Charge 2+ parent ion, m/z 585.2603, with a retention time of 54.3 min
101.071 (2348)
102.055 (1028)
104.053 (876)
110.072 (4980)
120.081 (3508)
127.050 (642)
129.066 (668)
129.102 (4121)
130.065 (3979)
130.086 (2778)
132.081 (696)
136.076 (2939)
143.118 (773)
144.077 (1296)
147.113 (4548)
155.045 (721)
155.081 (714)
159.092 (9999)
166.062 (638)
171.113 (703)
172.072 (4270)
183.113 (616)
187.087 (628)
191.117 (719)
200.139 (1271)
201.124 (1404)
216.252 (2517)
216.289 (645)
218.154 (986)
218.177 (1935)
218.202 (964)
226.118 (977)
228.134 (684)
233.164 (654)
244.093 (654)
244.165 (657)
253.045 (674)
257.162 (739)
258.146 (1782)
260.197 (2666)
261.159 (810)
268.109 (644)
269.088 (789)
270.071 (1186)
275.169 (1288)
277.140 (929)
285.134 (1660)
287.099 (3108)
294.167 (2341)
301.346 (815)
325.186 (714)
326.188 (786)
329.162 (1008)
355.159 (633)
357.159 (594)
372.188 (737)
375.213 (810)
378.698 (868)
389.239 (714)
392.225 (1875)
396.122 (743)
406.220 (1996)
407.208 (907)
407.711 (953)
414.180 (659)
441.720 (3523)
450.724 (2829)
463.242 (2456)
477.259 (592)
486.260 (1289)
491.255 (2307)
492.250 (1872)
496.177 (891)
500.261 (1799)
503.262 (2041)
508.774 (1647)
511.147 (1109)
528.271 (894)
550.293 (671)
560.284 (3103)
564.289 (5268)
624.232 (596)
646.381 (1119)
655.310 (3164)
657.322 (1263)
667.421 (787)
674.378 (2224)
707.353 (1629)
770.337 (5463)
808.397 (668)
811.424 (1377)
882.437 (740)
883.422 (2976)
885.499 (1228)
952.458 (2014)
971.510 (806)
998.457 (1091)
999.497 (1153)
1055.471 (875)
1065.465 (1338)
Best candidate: NGDIDYCELK (99%)
Theoretical neutral mass: 1168.5070 Da
Backbone bonds with an ion: 9 of 9
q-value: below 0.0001
Observed mass: 1168.506 Da
Assignments:
770.337  y6+
147.113  y1+
172.072  b2+
129.102  y1-H2O+
655.310  y5+
287.099  b3+
883.422  y7+
136.076  Imm-Y
130.086  y1-NH3+
260.197  y2+
492.250  y4+
144.077  a2+
270.071  b3-NH3+
511.147  int DYCE
998.457  y8+
102.055  Imm-E
1055.471  y9+
269.088  b3-H2O+
396.122  int YCE
155.045  b2-NH3+
389.239  y3+
Probable second peptide in the scan: HRPHEVGSVQWAGSTFGPMQK/4 at m/z 584.79, with y2+ 275.169, b2+ 294.167, y4+ 503.262, y5+ 560.284, b5+ 657.322, y6+ 707.353, y7+ 808.397, y9+ 952.458

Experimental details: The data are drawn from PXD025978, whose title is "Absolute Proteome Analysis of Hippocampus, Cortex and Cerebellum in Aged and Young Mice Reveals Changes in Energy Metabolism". The sample was obtained from Mus musculus. Sample conditions: strain: C57BL/10J; extract: SDS lysate, MED FASP LysC and trypsin digest. The proteins had been digested by trypsin. The instrument was Q Exactive HF, and the fragmentation method was HCD.